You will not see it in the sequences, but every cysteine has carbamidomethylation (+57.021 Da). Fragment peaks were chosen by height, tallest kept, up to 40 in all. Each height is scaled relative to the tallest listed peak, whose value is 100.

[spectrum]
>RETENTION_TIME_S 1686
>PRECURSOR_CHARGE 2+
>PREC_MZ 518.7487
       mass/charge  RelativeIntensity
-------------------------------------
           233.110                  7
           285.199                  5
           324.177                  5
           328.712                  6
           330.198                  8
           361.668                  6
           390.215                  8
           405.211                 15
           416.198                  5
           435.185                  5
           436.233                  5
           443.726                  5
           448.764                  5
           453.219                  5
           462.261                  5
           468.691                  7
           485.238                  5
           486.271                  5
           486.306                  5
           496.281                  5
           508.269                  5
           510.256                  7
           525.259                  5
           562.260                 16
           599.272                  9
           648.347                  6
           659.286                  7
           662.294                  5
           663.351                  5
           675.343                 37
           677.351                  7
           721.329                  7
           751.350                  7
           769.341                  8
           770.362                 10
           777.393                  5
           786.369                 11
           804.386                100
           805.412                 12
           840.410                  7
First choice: KNFDGLEVD - 90%
Modifications: none
Formula: C45H69N11O17
Precursor error: -4.3 ppm
Intensity explained: 45%
Cleavages seen: 4 of 8
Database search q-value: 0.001
Protein match: TonB-dependent outer membrane receptor ChvT (chvT, A0A0H3CCA6)
Organism: Caulobacter vibrioides
Cleavage: one end was not made by the enzyme
Order taken from the database: K1-F3, D4-G5, V8-D9
Identified fragments:
ion	m/z
y2	233.110
b3	390.215
b5	562.260
b6	675.343
b7-H2O	786.369
b7	804.386

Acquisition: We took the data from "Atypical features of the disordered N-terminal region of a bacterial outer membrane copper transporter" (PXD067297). The sample comes from Caulobacter vibrioides NA1000. Experimental condition: strain: NA1000; medium: PYE. The protein sample was treated with trypsin for digestion. The measurements were made on timsTOF Pro.